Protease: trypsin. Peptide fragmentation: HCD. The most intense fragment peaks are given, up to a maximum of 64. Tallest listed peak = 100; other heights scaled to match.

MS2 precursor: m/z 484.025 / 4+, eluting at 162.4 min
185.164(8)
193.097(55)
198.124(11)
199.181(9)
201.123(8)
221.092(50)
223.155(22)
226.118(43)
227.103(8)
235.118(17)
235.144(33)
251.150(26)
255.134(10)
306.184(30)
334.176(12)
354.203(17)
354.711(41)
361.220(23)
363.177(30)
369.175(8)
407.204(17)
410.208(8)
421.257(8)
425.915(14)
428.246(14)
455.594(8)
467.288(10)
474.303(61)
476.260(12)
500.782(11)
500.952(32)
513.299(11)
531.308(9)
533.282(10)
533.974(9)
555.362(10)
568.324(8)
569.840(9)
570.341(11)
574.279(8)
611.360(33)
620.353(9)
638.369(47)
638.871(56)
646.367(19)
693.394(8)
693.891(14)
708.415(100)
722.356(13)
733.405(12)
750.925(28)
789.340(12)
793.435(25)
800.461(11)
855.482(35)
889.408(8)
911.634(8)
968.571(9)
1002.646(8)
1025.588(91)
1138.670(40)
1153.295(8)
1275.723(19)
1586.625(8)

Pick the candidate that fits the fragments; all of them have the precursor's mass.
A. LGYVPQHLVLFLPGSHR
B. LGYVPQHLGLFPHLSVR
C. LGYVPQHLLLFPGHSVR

Option B. How many b and y ions match? 12 for A, 21 for B and 13 for C.

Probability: 99%
Fragment matches:
- 361.220: y3
- 474.303: y4
- 611.360: y5
- 306.184: y5^2+
- 708.415: y6
- 354.711: y6^2+
- 855.482: y7
- 428.246: y7^2+
- 968.571: y8
- 1025.588: y9
- 513.299: y9^2+
- 1138.670: y10
- 569.840: y10^2+
- 1275.723: y11
- 638.369: y11^2+
- 425.915: y11^3+
- 750.925: y13^2+
- 500.952: y13^3+
- 800.461: y14^2+
- 533.974: y14^3+
- 334.176: b3
- 693.394: y12-18^2+
- 693.891: y12-17^2+
- 193.097: internal GY-28
- 198.124: internal PQ-28
- 201.123: internal LS
- 221.092: internal GY
- 223.155: internal HL-28
- 226.118: internal PQ
- 235.118: internal PH
- 251.150: internal HL
- 363.177: internal PQH
- 421.257: internal HLGL
- 476.260: internal PQHL
- 533.282: internal PQHLG
- 646.367: internal PQHLGL
- 570.341: y10^2+ iso1
- 638.871: y11^2+ iso1